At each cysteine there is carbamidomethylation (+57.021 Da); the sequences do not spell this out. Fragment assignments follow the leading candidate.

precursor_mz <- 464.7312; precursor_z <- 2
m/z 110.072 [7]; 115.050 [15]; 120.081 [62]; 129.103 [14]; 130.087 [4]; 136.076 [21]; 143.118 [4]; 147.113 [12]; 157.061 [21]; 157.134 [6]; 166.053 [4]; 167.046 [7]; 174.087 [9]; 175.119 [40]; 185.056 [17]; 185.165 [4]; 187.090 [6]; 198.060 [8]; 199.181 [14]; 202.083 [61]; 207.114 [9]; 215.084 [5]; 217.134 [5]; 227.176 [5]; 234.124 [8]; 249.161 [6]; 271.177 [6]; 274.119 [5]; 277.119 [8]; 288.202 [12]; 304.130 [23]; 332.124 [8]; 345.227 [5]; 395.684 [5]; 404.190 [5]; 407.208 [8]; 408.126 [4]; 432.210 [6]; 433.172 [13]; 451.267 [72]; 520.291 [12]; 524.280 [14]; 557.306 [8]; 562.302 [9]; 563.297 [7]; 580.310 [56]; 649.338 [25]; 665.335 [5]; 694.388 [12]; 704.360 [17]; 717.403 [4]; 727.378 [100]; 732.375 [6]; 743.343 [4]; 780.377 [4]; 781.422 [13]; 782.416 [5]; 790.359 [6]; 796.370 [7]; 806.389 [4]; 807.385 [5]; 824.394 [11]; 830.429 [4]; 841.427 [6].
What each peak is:
* 120.081 = imm F
* 136.076 = imm Y
* 174.087 = a_2
* 175.119 = y_1
* 185.056 = b_2-NH3
* 202.083 = b_2
* 271.177 = y_2-NH3
* 277.119 = FE internal
* 288.202 = y_2
* 332.124 = b_3-NH3
* 451.267 = y_3
* 562.302 = y_4-H2O
* 580.310 = y_4
* 727.378 = y_5
* 824.394 = y_6-NH3
* 841.427 = y_6
Potential peptides:
#1 SNFEYLR (0.99)
PTMs: none
Theoretical neutral mass: 927.4450 Da
Intensity explained: 55%
Protein's organism: Mus musculus
Measured neutral mass: 927.448 Da
Order not shown by the fragments: none

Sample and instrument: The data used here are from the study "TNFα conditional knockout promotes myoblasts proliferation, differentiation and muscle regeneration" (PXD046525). The sample was prepared from Mus musculus. Sample details: material: primary myoblasts; genotype: floxed control (Tnf flox); time: 2 days differentiation; extract: nuclear protein fraction. The protease here was trypsin. Mass spectrometer Orbitrap Exploris 480, fragmentation HCD.